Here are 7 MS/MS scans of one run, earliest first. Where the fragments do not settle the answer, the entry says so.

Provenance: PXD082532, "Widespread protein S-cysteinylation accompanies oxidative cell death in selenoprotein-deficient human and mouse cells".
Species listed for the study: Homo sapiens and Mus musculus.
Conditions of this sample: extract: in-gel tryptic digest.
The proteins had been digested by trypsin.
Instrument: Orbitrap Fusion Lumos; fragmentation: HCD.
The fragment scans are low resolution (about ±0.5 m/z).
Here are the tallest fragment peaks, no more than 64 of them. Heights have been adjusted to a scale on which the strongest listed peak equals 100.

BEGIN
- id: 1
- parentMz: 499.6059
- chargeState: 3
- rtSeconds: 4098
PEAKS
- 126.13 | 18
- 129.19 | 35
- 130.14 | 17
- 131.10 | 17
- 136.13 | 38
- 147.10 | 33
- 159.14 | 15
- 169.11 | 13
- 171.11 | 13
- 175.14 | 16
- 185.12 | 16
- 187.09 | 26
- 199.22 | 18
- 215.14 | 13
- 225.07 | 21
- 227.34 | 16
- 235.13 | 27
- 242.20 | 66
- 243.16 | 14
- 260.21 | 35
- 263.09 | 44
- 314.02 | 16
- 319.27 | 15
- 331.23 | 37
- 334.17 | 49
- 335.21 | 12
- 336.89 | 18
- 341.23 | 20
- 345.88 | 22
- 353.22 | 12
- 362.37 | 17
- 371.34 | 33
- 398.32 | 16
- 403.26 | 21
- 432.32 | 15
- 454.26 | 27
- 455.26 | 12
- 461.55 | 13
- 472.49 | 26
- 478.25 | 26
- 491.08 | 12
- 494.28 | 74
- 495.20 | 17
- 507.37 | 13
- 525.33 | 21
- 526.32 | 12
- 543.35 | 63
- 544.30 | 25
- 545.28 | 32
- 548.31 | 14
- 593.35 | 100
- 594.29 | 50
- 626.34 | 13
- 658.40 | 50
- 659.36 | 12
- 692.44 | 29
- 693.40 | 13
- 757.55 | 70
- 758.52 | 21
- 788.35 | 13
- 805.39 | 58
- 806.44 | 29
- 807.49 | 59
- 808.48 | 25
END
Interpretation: (ac)-KTVTAM(ox)DVVYALK
Certainty: high
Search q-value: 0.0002
Ion assignments:
y1-H2O	129.19
imm. Y	136.13
y1	147.10
b1	171.11
y2-H2O	242.20
y2	260.21
y3	331.23
b6²⁺	345.88
b3-H2O	353.22
b3	371.34
b7²⁺	403.26
b4-H2O	454.26
y4	494.28
y4 iso1	495.20
b5-H2O	525.33
b5	543.35
b5 iso1	544.30
y5	593.35
y5 iso1	594.29
y6	692.44
y6 iso1	693.40
b7	805.39
b7 iso1	806.44
y7	807.49
y7 iso1	808.48

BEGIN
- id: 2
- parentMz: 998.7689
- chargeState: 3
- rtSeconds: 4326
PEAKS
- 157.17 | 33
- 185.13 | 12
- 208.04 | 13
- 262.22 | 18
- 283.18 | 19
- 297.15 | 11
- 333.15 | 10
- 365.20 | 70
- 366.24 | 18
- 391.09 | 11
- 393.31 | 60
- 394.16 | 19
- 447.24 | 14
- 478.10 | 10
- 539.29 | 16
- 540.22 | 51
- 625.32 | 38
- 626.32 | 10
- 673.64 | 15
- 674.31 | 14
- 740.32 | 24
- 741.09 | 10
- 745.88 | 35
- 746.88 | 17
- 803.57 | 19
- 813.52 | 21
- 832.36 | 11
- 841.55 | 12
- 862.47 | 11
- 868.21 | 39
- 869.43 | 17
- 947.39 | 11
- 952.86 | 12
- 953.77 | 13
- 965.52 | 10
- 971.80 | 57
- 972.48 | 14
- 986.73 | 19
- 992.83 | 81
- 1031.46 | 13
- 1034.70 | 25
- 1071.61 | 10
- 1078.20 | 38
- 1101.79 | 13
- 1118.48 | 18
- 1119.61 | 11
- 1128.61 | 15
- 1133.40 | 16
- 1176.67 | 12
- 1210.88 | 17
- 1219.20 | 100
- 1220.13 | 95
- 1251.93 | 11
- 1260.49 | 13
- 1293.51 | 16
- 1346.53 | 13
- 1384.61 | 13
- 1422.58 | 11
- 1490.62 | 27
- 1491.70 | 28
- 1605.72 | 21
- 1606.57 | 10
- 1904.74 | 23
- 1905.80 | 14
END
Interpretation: QPAIM(ox)PGQSYGLEDGSC(nem)SYKDFSESR via the M+1 peak
Certainty: very high
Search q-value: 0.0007
Ion assignments:
y1-H2O	157.17
b2-H2O	208.04
y2	262.22
b3	297.15
y3	391.09
b4-NH3	393.31
b4-NH3 iso1	394.16
y4	478.10
b5-H2O	539.29
b5-NH3	540.22
y5	625.32
y5 iso1	626.32
y6	740.32
y12²⁺	745.88
y13²⁺	803.57
y14²⁺	868.21
y16²⁺	952.86
precursor-H2O³⁺	992.83
y8	1031.46
y17²⁺	1034.70
y18²⁺	1078.20
y9	1118.48
y9 iso1	1119.61
b11-H2O	1128.61
y21²⁺	1219.20
b23-NH3²⁺ or b23-H2O²⁺	1293.51
y10	1346.53
y24²⁺	1384.61
y12	1490.62
y12 iso1	1491.70
y13	1605.72
y13 iso1	1606.57
y16	1904.74
y16 iso1	1905.80

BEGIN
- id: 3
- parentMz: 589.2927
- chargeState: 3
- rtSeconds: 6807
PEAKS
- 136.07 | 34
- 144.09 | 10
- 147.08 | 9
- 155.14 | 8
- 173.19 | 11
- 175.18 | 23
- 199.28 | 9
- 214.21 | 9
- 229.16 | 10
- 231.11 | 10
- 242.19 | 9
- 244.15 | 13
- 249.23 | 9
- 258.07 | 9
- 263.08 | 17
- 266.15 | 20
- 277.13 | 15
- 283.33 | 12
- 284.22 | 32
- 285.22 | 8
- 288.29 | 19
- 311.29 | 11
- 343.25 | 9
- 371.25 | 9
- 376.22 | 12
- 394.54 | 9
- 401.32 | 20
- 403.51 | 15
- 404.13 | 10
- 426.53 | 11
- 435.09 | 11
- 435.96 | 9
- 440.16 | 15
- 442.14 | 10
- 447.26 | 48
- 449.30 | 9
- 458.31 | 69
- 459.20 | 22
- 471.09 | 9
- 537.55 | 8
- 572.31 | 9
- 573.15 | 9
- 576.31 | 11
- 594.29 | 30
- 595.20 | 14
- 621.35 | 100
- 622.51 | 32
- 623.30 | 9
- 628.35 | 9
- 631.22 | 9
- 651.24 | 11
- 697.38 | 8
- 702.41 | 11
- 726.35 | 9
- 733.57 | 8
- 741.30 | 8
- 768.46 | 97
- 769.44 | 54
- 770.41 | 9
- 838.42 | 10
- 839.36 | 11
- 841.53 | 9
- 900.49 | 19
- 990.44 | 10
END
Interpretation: (ac)-LQYFM(ox)EQFYGIIR
Certainty: high
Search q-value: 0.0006 | Protein's organism: Homo sapiens
Ion assignments:
imm. Y	136.07
y1	175.18
b2-H2O	266.15
b2	284.22
y2	288.29
y5²⁺	311.29
y3	401.32
b3	447.26
y4	458.31
y4 iso1	459.20
b4-H2O	576.31
b4	594.29
b4 iso1	595.20
y5	621.35
y5 iso1	622.51
b5	741.30
y6	768.46
y6 iso1	769.44

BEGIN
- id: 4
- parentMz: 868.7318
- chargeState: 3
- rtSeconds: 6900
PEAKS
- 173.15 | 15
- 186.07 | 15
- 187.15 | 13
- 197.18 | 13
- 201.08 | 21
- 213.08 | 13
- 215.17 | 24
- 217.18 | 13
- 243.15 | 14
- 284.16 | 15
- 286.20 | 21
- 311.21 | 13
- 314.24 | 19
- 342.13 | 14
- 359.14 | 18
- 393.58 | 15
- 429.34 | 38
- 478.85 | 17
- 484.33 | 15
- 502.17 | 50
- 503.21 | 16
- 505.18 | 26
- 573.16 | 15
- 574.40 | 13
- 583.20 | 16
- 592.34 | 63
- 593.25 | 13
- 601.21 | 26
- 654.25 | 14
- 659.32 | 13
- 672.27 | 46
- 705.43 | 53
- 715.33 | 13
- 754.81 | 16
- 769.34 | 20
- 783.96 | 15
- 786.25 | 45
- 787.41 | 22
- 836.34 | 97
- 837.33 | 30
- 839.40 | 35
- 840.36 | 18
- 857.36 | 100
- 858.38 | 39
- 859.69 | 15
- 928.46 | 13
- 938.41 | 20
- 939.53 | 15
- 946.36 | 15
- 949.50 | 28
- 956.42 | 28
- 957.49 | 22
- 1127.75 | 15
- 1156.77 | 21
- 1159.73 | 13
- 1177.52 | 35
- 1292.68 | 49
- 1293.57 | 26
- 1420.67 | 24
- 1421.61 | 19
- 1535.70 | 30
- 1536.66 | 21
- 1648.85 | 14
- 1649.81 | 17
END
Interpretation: (ac)-AEGSDVANAVLDGADC(nem)IMLSGETAK
Certainty: very low
Ion assignments:
y2-NH3	201.08
a2	215.17
b2	243.15
a4	359.14
b9²⁺	429.34
b10²⁺	478.85
b5	502.17
b5 iso1	503.21
y5	505.18
b6-H2O	583.20
y6	592.34
y6 iso1	593.25
b6	601.21
b7-H2O	654.25
b7	672.27
y7	705.43
b8-NH3	769.34
b8	786.25
b8 iso1	787.41
y8	836.34
y8 iso1	837.33
b9-H2O	839.40
b9	857.36
b9 iso1	858.38
a10	928.46
b10-H2O	938.41
b10-H2O iso1	939.53
y9	949.50
b10	956.42
y10	1177.52
y11	1292.68
y11 iso1	1293.57
y13	1420.67
y13 iso1	1421.61
y14	1535.70
y14 iso1	1536.66
y15	1648.85
y15 iso1	1649.81

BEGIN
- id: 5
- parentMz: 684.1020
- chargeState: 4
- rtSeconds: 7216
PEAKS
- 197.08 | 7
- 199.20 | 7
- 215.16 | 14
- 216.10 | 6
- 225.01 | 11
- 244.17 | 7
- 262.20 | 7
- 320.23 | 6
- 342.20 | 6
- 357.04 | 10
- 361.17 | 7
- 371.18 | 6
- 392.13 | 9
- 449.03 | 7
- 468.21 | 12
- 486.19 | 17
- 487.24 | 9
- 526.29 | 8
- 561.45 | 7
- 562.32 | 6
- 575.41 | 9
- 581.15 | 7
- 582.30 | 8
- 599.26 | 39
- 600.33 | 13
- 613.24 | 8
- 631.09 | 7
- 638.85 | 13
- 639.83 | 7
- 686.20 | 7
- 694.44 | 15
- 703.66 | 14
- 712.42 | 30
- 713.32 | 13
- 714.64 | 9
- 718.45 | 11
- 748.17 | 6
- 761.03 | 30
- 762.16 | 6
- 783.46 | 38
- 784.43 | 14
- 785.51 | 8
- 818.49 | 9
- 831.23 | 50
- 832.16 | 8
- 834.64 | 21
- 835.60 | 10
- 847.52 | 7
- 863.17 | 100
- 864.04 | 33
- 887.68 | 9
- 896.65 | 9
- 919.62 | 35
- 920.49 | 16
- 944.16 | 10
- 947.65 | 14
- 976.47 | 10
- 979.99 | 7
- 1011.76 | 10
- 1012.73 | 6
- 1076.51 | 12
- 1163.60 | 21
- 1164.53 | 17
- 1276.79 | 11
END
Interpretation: (ac)-SLQDIIAILGM(ox)DELSEEDKLTVSR
Certainty: high
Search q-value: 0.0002
Ion assignments:
a2	215.16
b2-H2O	225.01
y2-H2O	244.17
y2	262.20
y3	361.17
b3	371.18
b4-H2O	468.21
b4	486.19
y5	575.41
b5	599.26
b5 iso1	600.33
y11²⁺	638.85
b6-H2O or y12-H2O²⁺	694.44
y12²⁺ or y6	703.66
b6	712.42
b6 iso1	713.32
y13²⁺	761.03
b7	783.46
b7 iso1	784.43
y7	818.49
y22³⁺	831.23
y14²⁺	834.64
y15²⁺	863.17
b8	896.65
y16²⁺	919.62
y8	947.65
y17²⁺	976.47
y18²⁺	1011.76
y9	1076.51
y10	1163.60
y10 iso1	1164.53
y11	1276.79

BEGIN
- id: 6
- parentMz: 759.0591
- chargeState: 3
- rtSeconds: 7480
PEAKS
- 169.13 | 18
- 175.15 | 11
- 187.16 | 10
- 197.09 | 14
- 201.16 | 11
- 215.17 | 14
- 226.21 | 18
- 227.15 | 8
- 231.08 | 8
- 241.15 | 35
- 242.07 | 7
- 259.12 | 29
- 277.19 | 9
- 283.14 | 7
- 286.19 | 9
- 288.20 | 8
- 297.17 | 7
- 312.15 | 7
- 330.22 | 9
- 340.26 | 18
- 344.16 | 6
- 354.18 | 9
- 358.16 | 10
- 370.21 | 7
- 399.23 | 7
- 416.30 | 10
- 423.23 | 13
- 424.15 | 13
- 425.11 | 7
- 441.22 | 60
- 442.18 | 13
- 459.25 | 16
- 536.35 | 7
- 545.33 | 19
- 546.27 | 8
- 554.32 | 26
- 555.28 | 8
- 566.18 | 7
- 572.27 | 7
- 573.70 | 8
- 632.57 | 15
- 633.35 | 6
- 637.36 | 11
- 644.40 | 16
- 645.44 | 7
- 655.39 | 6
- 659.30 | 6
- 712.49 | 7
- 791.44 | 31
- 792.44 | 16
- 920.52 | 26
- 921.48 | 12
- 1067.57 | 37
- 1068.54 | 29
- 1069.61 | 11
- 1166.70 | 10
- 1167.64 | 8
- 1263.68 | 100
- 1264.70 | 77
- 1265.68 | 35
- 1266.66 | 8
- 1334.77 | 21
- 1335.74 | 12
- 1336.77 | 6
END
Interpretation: (ac)-DTVTISGPQAPVFEFVEQLR
Certainty: high
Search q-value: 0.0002 | Protein's organism: Homo sapiens
Ion assignments:
y1	175.15
a2	231.08
b2-H2O	241.15
b2	259.12
y2	288.20
a3	330.22
b3-H2O	340.26
b3	358.16
y3-NH3	399.23
y3	416.30
b4-H2O	441.22
b4-H2O iso1	442.18
b4	459.25
y4	545.33
y4 iso1	546.27
b5-H2O	554.32
b5	572.27
y10²⁺	632.57
y5	644.40
y5 iso1	645.44
b6	659.30
y6	791.44
y6 iso1	792.44
y7	920.52
y7 iso1	921.48
y8	1067.57
y8 iso1	1068.54
y9	1166.70
y9 iso1	1167.64
y10	1263.68
y10 iso1	1264.70
y11	1334.77
y11 iso1	1335.74

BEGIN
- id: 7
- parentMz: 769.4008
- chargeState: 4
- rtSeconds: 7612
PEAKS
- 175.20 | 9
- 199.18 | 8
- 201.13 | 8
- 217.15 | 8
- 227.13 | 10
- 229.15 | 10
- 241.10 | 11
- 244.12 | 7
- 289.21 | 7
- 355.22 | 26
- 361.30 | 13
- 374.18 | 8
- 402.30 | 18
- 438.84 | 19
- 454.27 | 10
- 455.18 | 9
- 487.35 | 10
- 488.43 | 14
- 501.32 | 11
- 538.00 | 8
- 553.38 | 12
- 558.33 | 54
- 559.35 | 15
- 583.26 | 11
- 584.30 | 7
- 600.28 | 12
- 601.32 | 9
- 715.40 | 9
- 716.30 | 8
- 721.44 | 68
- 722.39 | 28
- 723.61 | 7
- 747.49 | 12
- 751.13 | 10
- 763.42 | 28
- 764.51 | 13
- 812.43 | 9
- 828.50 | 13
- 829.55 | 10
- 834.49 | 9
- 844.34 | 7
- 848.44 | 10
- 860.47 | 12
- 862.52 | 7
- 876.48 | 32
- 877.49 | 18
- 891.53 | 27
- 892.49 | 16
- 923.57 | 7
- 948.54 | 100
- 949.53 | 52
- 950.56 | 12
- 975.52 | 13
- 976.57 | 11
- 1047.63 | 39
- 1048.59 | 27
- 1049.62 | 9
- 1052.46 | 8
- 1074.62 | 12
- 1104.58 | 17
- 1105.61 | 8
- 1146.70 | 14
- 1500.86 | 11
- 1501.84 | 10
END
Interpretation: LM(ox)EPIYLVEIQC(nem)PEQVVGGIYGVLNR via the M+1 peak
Certainty: very high
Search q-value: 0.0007
Ion assignments:
y1	175.20
y2	289.21
y6²⁺	361.30
y3	402.30
b7²⁺	438.84
b4	487.35
b8²⁺	488.43
y4	501.32
y5	558.33
y5 iso1	559.35
b5	600.28
y6	721.44
y6 iso1	722.39
y14²⁺	751.13
b6	763.42
b6 iso1	764.51
y7	834.49
a7	848.44
b7	876.48
b7 iso1	877.49
y8	891.53
y8 iso1	892.49
y9	948.54
y9 iso1	949.53
b8	975.52
y10	1047.63
y10 iso1	1048.59
b9	1104.58
b9 iso1	1105.61
y11	1146.70
y14	1500.86
y14 iso1	1501.84